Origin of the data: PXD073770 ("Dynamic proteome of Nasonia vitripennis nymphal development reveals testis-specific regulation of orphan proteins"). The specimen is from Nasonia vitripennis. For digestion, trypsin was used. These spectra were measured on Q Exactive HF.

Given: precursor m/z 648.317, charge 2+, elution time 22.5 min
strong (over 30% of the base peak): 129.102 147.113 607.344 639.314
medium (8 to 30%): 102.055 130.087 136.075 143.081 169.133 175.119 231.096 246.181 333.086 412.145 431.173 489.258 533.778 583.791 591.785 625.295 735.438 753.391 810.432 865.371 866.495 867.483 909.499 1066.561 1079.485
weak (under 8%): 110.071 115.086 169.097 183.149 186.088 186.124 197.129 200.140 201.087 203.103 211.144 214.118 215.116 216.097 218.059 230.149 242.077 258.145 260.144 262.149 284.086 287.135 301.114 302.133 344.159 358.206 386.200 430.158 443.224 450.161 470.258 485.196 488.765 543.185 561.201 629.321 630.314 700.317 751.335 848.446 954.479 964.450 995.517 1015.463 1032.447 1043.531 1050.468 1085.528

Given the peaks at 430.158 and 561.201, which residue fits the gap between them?
That is a gap of 131.043, so it matches methionine (M) (residue mass 131.040).

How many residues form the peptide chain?
It contains 11 residues.

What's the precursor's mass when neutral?
The expression (m/z − 1.00728) × 2 evaluates to 1294.619 Da.

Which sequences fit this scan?
EGDQMKPYTVK (confidence 99%)

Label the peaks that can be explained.
129.102	y1-H2O
147.113	y1
639.314	prec-H2O²⁺
607.344	y5
130.087	y1-NH3
866.495	y7
136.075	immonium Y
412.145	b4-H2O
489.258	y8-NH3²⁺
102.055	a1
246.181	y2
735.438	y6
583.791	y10²⁺
301.114	internal GDQ
284.086	b3-H2O
430.158	b4
488.765	y8-H2O²⁺
1032.447	b9-H2O
1050.468	b9
543.185	b5-H2O
561.201	b5
Likely co-fragmented peptide: ATNVVAAYKETK (2+, m/z 647.85): b3 287.135, b4 386.200, y7 810.432, y8 909.499